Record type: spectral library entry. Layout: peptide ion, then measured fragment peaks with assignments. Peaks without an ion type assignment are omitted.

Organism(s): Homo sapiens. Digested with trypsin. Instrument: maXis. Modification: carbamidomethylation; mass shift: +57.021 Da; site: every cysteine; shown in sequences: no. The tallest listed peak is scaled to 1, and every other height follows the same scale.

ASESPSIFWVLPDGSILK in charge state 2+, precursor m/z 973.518
375.147 [0.06] b4+
517.340 [0.04] y5+
541.228 [0.07] b6-H2O+
559.241 [0.07] b6+
654.315 [0.14] b7-H2O+
672.323 [0.29] b7+
729.414 [0.42] y7+
737.933 [0.05] y13++
801.376 [0.18] b8-H2O+
819.404 [0.04] b8+
842.498 [0.36] y8+
941.565 [0.16] y9+
964.995 [0.09] parent-NH3++
1086.520 [0.06] b10-H2O+
1104.533 [0.04] b10+
1127.637 [0.17] y10+
1199.614 [0.06] b11-H2O+
1217.612 [0.12] b11+
1274.706 [0.36] y11+
1571.880 [0.19] y14+
1946.021 [1.00] parent+
Probability correct: 0.99

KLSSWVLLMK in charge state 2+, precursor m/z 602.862
278.154 [0.14] y2+
342.200 [0.02] b6-H2O++
343.140 [0.04] internal-SSW-H2O
355.176 [0.04] internal-SWV-H2O
361.149 [0.06] internal-SSW
373.190 [0.08] internal-SWV
391.239 [0.17] y3+
416.248 [0.03] b4+
460.219 [0.09] internal-SSWV
504.322 [0.19] y4+
593.858 [0.03] parent-H2O++
594.350 [0.04] parent-NH3++
684.382 [0.08] b6-NH3+
701.399 [0.16] b6+
796.475 [0.08] b7-H2O+
814.489 [0.18] b7+
876.508 [0.11] y7+
927.560 [0.14] b8+
963.532 [0.40] y8+
1030.616 [0.04] a9+
1040.591 [0.02] b9-H2O+
1058.621 [0.02] b9+
1076.624 [0.31] y9+
1204.712 [1.00] parent+
Probability correct: 0.99